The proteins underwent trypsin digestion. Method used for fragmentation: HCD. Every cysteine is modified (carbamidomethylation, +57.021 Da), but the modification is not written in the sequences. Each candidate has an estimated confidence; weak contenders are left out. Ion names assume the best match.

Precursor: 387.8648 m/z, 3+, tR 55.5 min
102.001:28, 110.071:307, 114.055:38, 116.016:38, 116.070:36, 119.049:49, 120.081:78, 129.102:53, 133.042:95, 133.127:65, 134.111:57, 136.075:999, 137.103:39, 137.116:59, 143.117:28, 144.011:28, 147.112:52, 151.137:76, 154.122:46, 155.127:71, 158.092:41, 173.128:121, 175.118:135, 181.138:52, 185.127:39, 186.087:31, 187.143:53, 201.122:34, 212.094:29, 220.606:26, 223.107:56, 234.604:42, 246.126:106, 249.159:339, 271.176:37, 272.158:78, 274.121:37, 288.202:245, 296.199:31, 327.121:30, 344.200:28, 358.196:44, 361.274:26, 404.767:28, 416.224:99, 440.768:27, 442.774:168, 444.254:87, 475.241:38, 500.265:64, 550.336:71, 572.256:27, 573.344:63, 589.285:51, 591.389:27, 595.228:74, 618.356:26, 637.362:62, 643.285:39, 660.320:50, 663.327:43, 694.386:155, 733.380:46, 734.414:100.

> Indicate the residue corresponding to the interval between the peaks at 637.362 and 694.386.
Measured gap 57.024 versus residue mass 57.021: a match to glycine (G).

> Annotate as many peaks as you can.
175.118 (y1) | 288.202 (y2) | 550.336 (y4) | 637.362 (y5) | 694.386 (y6) | 416.224 (y7++) | 234.604 (b4++) | 158.092 (y1-NH3) | 271.176 (y2-NH3) | 133.042 (a1) | 110.071 (imm. H) | 136.075 (imm. Y)

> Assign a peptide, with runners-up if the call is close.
{"CGLHGSYVLR": "high"}

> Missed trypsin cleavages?
No, none.

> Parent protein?
Docking protein 1 (DOK1, Q99704), residues 168 to 177.